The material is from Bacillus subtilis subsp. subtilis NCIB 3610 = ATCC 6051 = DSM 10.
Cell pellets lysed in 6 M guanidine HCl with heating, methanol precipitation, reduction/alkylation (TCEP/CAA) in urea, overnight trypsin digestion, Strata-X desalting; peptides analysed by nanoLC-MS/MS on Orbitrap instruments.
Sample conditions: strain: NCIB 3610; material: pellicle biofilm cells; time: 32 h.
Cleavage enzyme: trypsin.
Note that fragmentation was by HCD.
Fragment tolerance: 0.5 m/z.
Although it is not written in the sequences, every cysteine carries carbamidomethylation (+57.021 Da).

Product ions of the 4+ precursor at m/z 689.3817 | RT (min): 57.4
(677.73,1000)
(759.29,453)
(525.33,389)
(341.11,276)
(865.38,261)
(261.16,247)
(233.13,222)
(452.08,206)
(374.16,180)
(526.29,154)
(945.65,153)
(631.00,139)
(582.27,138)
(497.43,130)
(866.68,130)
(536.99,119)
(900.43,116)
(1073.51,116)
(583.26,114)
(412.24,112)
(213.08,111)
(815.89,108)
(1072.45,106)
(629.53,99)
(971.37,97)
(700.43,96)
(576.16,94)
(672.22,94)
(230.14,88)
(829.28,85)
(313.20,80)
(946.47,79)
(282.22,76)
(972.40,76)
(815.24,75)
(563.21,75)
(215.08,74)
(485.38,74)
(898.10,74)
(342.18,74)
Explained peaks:
mz,ion
563.21,y4
700.43,y5 +H
829.28,y6 +E
900.43,y7 +A
971.37,y8 +A
1072.45,y9 +T
536.99,y9++
677.73,y12++ +PAL
452.08,y12+++
759.29,y13++ +Y
815.89,y14++ +L
945.65,y16++ +PY
631.00,y16+++
412.24,b4
525.33,b5 +I
865.38,b8 +PDQ
526.29,b5 isotope
972.40,y8 isotope
Rank 1: KVALIPDQPYLYPALTAAEHIQFR
Certainty: confident
Could also be: none in contention
PTMs: none; Calculated monoisotopic mass: 2753.4905 Da; Precursor error: +2.6 ppm; Source protein: SkfA peptide export ATP-binding protein SkfE (skfE, O31427); Position in protein: 75-98; Organism: Bacillus subtilis; Order not fixed by the main ion series: K1-L4, P6-Q8, P9-Y10, P13-L15, I21-R24